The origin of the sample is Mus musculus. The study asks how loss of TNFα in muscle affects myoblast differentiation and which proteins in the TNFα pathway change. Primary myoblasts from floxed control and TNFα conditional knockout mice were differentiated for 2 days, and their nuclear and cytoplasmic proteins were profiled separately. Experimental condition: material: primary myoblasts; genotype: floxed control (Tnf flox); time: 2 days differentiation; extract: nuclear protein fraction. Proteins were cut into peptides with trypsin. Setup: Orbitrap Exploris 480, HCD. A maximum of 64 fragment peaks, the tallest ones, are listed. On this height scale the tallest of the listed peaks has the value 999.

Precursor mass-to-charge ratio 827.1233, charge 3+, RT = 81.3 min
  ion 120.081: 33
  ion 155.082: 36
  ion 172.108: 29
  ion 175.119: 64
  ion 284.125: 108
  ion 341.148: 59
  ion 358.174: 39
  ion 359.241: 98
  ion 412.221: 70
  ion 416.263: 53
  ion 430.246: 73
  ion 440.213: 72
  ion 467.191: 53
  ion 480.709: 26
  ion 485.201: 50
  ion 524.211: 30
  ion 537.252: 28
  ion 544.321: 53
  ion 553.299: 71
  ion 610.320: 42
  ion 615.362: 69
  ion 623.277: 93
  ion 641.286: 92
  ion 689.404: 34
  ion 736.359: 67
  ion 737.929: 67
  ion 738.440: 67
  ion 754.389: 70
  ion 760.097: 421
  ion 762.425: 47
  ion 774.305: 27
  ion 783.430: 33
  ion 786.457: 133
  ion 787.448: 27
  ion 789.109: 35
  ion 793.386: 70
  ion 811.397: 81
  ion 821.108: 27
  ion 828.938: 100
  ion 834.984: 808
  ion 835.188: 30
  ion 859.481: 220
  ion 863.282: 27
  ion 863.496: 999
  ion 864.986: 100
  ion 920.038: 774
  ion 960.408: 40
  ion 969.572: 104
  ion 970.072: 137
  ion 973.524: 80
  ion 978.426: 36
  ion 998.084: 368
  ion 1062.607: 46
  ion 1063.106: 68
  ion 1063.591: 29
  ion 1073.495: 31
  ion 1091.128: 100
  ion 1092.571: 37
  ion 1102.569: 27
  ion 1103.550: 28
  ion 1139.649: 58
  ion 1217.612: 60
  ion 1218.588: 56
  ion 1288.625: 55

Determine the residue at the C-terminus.
Arginine (R)

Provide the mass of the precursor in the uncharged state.
2478.348 Da, i.e. (m/z − 1.00728) × 3.

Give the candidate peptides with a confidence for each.
GGSPGEGVLGPPPPPRPVPFLDALR
Assignment confidence: high, 99%

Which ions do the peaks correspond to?
  120.081 F immonium
  155.082 int PG
  175.119 y1
  284.125 int PGE
  341.148 int PGEG
  359.241 y3
  440.213 int PGEGV
  467.191 b6-H2O
  485.201 b6
  524.211 b7-H2O
  553.299 int PGEGVL
  623.277 b8-H2O
  641.286 b8
  689.404 y12++
  736.359 b9-H2O
  737.929 y13++
  760.097 y22+++
  786.457 y14++
  789.109 y23+++
  793.386 b10-H2O
  811.397 b10
  834.984 y15++
  863.496 y16++
  920.038 y17++
  969.572 y18++
  970.072 y18++ isotope
  998.084 y19++
  1062.607 y20++
  1063.106 y20++ isotope
  1139.649 y22++